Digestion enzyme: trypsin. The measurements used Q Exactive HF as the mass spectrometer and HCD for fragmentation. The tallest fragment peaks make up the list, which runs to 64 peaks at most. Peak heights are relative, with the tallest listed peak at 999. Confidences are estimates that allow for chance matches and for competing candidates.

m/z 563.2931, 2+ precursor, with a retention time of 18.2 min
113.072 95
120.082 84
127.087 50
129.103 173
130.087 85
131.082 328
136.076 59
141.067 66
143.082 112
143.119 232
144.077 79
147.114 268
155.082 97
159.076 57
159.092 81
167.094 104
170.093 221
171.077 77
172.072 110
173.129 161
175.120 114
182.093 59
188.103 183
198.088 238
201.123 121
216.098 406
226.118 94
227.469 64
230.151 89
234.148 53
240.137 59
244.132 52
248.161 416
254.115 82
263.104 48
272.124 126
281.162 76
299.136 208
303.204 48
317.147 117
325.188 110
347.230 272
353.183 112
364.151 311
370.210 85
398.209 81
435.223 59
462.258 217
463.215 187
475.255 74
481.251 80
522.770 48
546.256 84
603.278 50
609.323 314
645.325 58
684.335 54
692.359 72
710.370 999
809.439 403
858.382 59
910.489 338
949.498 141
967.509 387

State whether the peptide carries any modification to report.
Yes, modified as follows: carbamidomethylation on the N-terminus.

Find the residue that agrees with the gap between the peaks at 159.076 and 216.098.
Observed 57.022, residue mass 57.021, matched to glycine (G).

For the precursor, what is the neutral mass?
The neutral mass is 1124.572 Da, from (m/z − 1.00728) × 2.

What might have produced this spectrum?
(cam)-TGTVTFDVTK, probable

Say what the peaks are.
y6 710.37
y2 248.16
b2 216.10
y7 809.44
y9 967.51
y8 910.49
a1 131.08
y5 609.32
int(TFD) 364.15
y3 347.23
y1 147.11
b2-H2O 198.09
y4 462.26
b3-H2O 299.14
a2 188.10
y1-H2O 129.10
int(TV-CO) 173.13
y9-H2O 949.50
int(TV) 201.12
b3 317.15
y2-H2O 230.15
y1-NH3 130.09
F immonium 120.08
b4-H2O 398.21
y9-H2O++ 475.26
y6-H2O 692.36
b1 159.08
int(FD) 263.10

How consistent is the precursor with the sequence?
From the calculated m/z, 563.2930, an error of +0.3 ppm follows.

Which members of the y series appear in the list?
y1, y2, y3, y4, y5, y6, y7, y8 and y9.

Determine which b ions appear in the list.
b1, b2 and b3.

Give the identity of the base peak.
It is y6 at m/z 710.370: the last 6 residues (TFDVTK), charge 1+.